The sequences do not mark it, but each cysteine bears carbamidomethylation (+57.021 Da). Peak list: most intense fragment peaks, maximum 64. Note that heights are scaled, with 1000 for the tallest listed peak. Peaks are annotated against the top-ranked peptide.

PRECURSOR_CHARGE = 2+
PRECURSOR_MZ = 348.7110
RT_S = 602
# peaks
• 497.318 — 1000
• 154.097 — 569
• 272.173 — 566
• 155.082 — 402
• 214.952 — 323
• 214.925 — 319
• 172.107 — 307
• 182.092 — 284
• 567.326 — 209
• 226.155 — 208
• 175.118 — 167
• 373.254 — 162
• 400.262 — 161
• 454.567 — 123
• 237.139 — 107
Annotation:
m/z 175.118: y1+ +R
m/z 272.173: y2+ +P
m/z 400.262: y3+ +K
m/z 497.318: y4+ +P
m/z 182.092: b3-H2O+
m/z 172.107: a3+
m/z 155.082: GP internal
m/z 226.155: PK internal
Potential peptides:
- AAGPKPR [probable]
Calculated mass: 695.4079 Da
Mass error: -0.6 ppm
Protein: DNA topoisomerase 1 (topA, P9WG49)
Residues: 756-762
Taxon: Mycobacterium tuberculosis
Order not shown by the fragments: A1-G3

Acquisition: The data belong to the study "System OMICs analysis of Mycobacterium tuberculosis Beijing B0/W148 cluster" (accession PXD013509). In terms of species, the sample is from Mycobacterium tuberculosis. Cells grown statically in Middlebrook 7H9 with OADC, bead-beating lysis, SDS/DTT, 1D SDS-PAGE, in-gel trypsin digestion (fractionated or total load), C18 cleanup; nano-LC C18 with Q Exactive HF, data-dependent top-25 HCD. Recorded for this sample: material: cells; medium: Middlebrook 7H9 with OADC; extract: whole-cell lysate, in-gel trypsin digest. Digestion of the proteins employed trypsin.